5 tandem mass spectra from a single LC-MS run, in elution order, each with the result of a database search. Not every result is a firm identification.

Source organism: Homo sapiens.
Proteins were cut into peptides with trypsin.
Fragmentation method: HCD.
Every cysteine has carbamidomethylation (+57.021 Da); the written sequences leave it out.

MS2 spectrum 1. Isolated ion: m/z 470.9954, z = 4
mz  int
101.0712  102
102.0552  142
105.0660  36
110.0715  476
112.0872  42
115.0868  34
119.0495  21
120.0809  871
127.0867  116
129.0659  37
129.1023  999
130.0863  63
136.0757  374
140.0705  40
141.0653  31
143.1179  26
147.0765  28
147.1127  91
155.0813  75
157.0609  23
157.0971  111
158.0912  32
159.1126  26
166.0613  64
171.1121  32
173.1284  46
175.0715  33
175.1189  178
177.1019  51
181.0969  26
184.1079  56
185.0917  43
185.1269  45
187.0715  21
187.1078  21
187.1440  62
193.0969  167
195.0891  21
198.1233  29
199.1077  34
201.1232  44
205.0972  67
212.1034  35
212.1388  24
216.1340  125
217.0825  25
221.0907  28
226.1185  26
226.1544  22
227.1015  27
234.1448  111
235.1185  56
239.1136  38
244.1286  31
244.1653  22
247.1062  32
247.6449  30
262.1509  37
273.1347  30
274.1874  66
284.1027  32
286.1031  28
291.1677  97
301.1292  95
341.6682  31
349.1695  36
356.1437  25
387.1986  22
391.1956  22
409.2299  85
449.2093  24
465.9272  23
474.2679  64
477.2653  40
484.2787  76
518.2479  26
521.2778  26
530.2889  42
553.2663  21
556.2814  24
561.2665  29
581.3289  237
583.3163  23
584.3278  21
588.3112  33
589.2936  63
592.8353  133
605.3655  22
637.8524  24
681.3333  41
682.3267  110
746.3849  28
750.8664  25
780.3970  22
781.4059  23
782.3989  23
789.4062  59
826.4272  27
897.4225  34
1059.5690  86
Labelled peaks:
147.1127  y1 +K
234.1448  y2 +S
349.1695  y3 +D
477.2653  y4 +K
605.3655  y5 +K
1059.5690  y9
530.2889  y9++
637.8524  y11++ +SK
789.4062  y14++ +SSE
205.0972  b2 +FG
391.1956  b4 +VS
129.1023  y1-H2O
130.0863  y1-NH3
216.1340  y2-H2O
521.2778  y9-H2O++
780.3970  y14-H2O++
177.1019  a2
226.1185  internal GVS-H2O
244.1286  internal GVS
356.1437  internal PEE
102.0552  imm. E
120.0809  imm. F
Candidate sequences:
- FGVSSESKPEEVKKDSK	99%
Modified residues: none
Calculated mass: 1879.9527 Da
Matched intensity: 40%

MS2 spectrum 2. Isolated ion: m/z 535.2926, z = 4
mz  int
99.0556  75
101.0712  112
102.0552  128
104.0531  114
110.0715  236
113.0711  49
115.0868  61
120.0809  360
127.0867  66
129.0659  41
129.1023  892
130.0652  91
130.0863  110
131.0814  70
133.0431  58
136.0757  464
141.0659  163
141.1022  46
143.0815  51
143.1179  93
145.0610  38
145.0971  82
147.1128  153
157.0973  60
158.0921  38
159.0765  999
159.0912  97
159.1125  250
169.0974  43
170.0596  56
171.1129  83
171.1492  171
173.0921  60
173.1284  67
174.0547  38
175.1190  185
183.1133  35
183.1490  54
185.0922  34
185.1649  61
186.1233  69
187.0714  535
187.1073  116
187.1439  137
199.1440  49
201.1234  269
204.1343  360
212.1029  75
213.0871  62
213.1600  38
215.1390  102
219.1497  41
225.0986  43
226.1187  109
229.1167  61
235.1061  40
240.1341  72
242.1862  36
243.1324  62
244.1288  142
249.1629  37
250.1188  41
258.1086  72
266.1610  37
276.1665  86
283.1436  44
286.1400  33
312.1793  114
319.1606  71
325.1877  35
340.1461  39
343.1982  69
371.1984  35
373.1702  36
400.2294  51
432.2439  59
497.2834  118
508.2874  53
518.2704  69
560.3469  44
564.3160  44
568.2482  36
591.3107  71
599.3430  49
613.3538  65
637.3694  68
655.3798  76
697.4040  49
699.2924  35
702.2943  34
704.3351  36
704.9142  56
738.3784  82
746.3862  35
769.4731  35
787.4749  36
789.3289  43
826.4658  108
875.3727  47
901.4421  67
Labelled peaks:
147.1128  y1 +K
204.1343  y2 +G
319.1606  y3 +D
432.2439  y4 +L
560.3469  y5 +K
697.4040  y6 +H
655.3798  y11++
704.9142  y12++ +V
826.4658  y14++ +DK
613.3538  y16+++ +SV
129.1023  y1-H2O
130.0863  y1-NH3
186.1233  y2-H2O
187.1073  y2-NH3
102.0552  imm. E
110.0715  imm. H
Candidate sequences:
- (carb)-DAASVDKVLELKEHKLDGK	80%
- DAASVDK(carb)VLELKEHKLDGK	10%
Same sequence; the site is what is uncertain.

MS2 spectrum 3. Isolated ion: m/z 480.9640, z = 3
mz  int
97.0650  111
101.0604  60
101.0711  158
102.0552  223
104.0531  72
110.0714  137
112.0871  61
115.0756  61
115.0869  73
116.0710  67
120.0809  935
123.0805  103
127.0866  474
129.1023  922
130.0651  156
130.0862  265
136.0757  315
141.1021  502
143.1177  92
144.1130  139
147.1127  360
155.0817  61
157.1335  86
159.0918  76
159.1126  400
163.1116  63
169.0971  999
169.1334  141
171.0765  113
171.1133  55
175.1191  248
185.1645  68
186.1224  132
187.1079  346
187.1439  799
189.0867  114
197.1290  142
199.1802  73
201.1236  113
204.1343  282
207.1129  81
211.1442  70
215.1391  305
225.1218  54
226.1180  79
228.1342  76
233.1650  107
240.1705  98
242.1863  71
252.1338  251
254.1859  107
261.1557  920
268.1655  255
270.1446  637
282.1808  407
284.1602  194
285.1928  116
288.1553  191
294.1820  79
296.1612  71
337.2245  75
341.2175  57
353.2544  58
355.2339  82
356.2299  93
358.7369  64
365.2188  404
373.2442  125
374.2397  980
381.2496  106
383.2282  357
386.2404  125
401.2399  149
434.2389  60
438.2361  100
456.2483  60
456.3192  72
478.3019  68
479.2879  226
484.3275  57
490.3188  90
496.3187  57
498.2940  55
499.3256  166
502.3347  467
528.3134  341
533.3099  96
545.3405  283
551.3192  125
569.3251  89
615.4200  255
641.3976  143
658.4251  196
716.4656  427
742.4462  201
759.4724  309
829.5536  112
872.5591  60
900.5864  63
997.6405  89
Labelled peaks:
147.1127  y1 +K
204.1343  y2 +G
261.1557  y3 +G
374.2397  y4 +L
545.3405  y5 +K(carb)
658.4251  y6 +L
759.4724  y7 +T
872.5591  y8 +I
187.1079  b2 +VS
288.1553  b3 +T
401.2399  b4 +L
498.2940  b5 +P
569.3251  b6 +A
129.1023  y1-H2O
130.0862  y1-NH3
186.1224  y2-H2O
356.2299  y4-H2O
528.3134  y5-NH3
641.3976  y6-NH3
742.4462  y7-NH3
169.0971  b2-H2O
270.1446  b3-H2O
383.2282  b4-H2O
551.3192  b6-H2O
159.1126  a2
373.2442  a4
228.1342  internal LGG
282.1808  internal LPA
386.2404  internal TLK(carb)
499.3256  internal ITLK(carb)
Candidate sequences:
- VSTLPAITLK(carb)LGGK	90%
- (carb)-VSTLPAITLKLGGK	5%
Same sequence; the site is what is uncertain.
Modified residues: carbamylation on K10
Calculated mass: 1439.8712 Da
Matched intensity: 47%

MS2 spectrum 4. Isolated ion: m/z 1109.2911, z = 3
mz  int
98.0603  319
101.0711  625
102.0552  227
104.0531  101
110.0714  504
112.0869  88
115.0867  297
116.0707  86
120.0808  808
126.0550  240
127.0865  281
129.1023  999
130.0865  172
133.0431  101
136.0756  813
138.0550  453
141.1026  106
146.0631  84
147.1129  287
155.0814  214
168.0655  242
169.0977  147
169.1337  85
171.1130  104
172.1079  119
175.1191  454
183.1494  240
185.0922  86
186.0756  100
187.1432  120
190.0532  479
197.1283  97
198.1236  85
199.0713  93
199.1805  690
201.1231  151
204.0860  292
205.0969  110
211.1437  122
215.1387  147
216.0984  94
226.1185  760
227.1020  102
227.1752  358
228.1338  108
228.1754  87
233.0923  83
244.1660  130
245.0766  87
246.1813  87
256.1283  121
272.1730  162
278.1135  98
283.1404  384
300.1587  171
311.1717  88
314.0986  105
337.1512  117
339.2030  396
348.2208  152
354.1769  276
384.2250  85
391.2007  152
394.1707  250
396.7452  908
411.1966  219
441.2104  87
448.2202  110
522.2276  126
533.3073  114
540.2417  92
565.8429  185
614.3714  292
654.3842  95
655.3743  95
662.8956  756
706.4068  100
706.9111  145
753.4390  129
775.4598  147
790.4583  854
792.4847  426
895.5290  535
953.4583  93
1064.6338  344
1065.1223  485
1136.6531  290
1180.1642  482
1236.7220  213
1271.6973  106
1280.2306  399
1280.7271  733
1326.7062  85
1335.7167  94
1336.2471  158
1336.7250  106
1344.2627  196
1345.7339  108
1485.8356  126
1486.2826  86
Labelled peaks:
175.1191  y1 +R
272.1730  y2 +P
348.2208  y6++
792.4847  y7 +P
396.7452  y7++
565.8429  y10++ +PQI
614.3714  y11++ +P
662.8956  y12++ +P
706.4068  y13++ +S
790.4583  y15++ +PA
895.5290  y17++ +PI
1064.6338  y20++ +PLQ
1136.6531  y22++ +GS
1180.1642  y23++ +S
1236.7220  y24++ +L
1280.2306  y25++ +S
1344.2627  y26++ +Q
227.1752  b2 +IL
775.4598  y7-NH3
654.3842  y12-NH3++
1271.6973  y25-NH3++
199.1805  a2
256.1283  internal PAS
283.1404  internal GPQ
300.1587  internal LEG
339.2030  internal PLQ
354.1769  internal PQQ
411.1966  internal GPQQ
441.2104  internal PQQS
533.3073  internal PPPQI
101.0711  imm. Q
102.0552  imm. E
112.0869  imm. R-NH3
706.9111  y13++ 13C
1280.7271  y25++ 13C
Candidate sequences:
- ILEGPQQSLSGSPLQPIPASPPPQIPPGLRPR picked at isotope +1	90%
Modified residues: none
Calculated mass: 3323.8354 Da
Matched intensity: 47%

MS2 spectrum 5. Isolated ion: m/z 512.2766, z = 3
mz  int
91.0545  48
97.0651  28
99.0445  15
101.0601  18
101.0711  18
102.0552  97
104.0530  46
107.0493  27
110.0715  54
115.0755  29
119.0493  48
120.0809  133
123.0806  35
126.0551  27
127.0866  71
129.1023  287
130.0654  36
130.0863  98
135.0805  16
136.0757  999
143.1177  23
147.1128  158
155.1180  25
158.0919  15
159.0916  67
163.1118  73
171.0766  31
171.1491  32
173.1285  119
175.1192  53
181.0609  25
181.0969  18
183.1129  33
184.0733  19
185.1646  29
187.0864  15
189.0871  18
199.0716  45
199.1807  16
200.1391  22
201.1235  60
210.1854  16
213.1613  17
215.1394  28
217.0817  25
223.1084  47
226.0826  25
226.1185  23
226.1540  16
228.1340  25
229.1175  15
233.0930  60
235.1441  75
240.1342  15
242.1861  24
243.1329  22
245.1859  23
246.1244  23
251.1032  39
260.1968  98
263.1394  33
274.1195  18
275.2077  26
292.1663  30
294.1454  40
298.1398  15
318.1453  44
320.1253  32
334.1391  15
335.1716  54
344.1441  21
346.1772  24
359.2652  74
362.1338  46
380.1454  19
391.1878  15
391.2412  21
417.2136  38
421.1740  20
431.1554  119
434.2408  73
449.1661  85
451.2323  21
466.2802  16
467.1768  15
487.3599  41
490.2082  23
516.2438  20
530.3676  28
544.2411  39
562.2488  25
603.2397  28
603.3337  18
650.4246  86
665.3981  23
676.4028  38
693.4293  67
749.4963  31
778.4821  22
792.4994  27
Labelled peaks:
147.1128  y1 +K
260.1968  y2 +L
359.2652  y3 +V
530.3676  y4 +K(carb)
693.4293  y5 +Y
792.4994  y6 +V
217.0817  b2 +ES
380.1454  b3 +Y
467.1768  b4 +S
129.1023  y1-H2O
130.0863  y1-NH3
242.1861  y2-H2O
676.4028  y5-NH3
199.0716  b2-H2O
362.1338  b3-H2O
449.1661  b4-H2O
562.2488  b5-H2O
102.0552  a1
189.0871  a2
434.2408  internal VYK(carb)
136.0757  imm. Y
Candidate sequences:
- ESYSIYVYK(carb)VLK	99%
Modified residues: carbamylation on K9
Calculated mass: 1533.8079 Da
Matched intensity: 46%